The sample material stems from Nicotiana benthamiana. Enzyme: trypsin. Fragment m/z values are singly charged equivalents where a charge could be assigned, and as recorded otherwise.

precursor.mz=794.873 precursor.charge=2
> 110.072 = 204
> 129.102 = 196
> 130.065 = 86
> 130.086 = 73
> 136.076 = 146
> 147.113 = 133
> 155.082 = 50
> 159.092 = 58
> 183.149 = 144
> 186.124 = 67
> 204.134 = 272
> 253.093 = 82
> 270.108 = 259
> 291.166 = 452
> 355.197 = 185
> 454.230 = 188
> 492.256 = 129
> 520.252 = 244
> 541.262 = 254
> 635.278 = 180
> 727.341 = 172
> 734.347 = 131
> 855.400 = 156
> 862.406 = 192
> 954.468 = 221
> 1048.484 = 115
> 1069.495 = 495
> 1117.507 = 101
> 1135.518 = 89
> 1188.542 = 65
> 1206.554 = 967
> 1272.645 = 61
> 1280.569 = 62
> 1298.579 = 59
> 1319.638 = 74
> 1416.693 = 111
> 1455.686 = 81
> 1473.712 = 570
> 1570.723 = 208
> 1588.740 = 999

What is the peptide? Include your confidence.
1. DGPIHDVQWSYSGK (prob. 99%)

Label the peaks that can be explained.
| m/z | ion |
|---|---|
| 110.072 | imm(H) |
| 129.102 | y1-H2O |
| 130.086 | y1-NH3 |
| 136.076 | imm(Y) |
| 147.113 | y1 |
| 155.082 | int GP |
| 159.092 | imm(W) |
| 186.124 | y2-H2O |
| 204.134 | y2 |
| 253.093 | int HD |
| 270.108 | b3 |
| 291.166 | y3 |
| 454.230 | y4 |
| 492.256 | a5 |
| 520.252 | b5 |
| 541.262 | y5 |
| 635.278 | b6 |
| 727.341 | y6 |
| 734.347 | b7 |
| 855.400 | y7 |
| 862.406 | b8 |
| 954.468 | y8 |
| 1048.484 | b9 |
| 1069.495 | y9 |
| 1117.507 | b10-H2O |
| 1135.518 | b10 |
| 1188.542 | y10-H2O |
| 1206.554 | y10 |
| 1280.569 | b11-H2O |
| 1298.579 | b11 |
| 1319.638 | y11 |
| 1416.693 | y12 |
| 1473.712 | y13 |
| 1588.740 | precursor |

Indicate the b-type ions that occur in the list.
b3, b5, b6, b7, b8, b9, b10 and b11.